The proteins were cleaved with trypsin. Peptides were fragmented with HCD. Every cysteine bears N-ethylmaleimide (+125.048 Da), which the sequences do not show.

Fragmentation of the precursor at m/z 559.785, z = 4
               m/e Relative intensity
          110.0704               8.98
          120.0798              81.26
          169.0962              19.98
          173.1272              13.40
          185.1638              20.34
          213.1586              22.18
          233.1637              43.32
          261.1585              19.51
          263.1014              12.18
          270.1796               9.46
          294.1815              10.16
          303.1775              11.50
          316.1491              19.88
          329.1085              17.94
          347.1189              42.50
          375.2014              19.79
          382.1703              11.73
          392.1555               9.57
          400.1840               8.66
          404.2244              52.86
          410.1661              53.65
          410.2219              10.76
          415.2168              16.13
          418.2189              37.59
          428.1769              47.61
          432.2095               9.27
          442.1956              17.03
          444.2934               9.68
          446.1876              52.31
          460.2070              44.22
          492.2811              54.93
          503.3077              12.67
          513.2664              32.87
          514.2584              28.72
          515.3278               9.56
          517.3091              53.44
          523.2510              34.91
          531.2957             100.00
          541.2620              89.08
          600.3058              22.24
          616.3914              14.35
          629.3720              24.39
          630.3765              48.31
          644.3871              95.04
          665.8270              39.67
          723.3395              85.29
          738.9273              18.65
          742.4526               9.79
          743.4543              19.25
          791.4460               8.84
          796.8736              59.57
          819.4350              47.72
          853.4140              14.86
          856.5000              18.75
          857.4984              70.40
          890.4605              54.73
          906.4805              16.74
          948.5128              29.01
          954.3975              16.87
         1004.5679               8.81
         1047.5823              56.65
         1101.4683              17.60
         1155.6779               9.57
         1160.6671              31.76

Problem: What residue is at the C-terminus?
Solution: Lysine, i.e. K.

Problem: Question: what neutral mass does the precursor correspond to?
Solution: With 1.00728 as the proton mass, (m/z − 1.00728) × 4 = 2235.111 Da.

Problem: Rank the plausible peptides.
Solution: RNFLLFDMATHPVSDPTFK [99%]

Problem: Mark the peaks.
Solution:
644.3871,b5
723.3395,y13 2+
120.0798,imm F
796.8736,y14 2+
492.2811,y4
890.4605,y8
665.8270,y12 2+
418.2189,b3
514.2584,y9 2+
600.3058,y11 2+
375.2014,internal NFL
906.4805,b7
853.4140,y15 2+
616.3914,a5
294.1815,y2
110.0704,imm H

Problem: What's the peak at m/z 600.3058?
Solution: The signal at m/z 600.3058 corresponds to y11 2+, namely the last 11 residues (ATHPVSDPTFK), charge 2+.

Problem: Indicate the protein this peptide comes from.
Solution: RHTO0S09e00606g1_1 (RHTO0S_09e00606g, A0A061B2J7, Rhodotorula toruloides), residues 210 to 228 (other genes whose proteins hold it: 3).

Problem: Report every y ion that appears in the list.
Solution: y2, y4, y8, y9, y11, y12, y13, y14 and y15.